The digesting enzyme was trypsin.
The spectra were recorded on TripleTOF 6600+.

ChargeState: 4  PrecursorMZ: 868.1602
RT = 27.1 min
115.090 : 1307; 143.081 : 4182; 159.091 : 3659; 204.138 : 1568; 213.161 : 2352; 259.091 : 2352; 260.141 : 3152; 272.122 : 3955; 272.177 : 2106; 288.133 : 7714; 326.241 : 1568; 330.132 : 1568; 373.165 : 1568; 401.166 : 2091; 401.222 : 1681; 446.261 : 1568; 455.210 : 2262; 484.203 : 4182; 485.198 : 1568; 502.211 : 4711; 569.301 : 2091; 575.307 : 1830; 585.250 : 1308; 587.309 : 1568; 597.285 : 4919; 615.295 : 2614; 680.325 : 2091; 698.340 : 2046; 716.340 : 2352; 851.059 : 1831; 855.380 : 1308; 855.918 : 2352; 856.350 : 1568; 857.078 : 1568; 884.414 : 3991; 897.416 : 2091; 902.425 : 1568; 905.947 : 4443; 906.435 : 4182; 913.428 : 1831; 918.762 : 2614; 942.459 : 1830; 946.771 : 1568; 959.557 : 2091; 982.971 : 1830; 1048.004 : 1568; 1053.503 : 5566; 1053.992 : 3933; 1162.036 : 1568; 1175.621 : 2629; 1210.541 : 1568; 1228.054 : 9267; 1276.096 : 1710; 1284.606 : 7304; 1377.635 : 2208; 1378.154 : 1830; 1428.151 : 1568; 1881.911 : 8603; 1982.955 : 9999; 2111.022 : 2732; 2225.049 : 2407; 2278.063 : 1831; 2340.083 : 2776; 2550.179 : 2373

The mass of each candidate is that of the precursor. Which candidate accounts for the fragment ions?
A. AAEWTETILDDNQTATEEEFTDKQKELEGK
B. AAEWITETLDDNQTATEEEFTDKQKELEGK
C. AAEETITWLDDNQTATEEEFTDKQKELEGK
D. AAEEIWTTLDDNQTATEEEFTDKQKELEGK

AAEETITWLDDNQTATEEEFTDKQKELEGK, option C.

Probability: 99%
Marked peaks: y2 (204.138), y4 (446.261), y5 (575.307), y8 (959.557), y10 (1175.621), y15(2+) (905.947), y16 (1881.911), y17 (1982.955), y18 (2111.022), y19 (2225.049), y20 (2340.083), y21(2+) (1228.054), y22(2+) (1284.606), y23(2+) (1377.635), y23(3+) (918.762), y24(2+) (1428.151), b2 (143.081), b3 (272.122), b4 (401.166), b5 (502.211), b6 (615.295), b7 (716.340), b8 (902.425), y15-17(2+) (897.416), y17-18(2+) (982.971), y20-17(2+) (1162.036), y22-18 (2550.179), y22-17(2+) (1276.096), b5-18 (484.203), b6-18 (597.285), b7-18 (698.340), b8-18 (884.414), int(EE) (259.091), int(TW-28) (260.141), int(TW) (288.133), int(AEE) (330.132), imm W (159.091)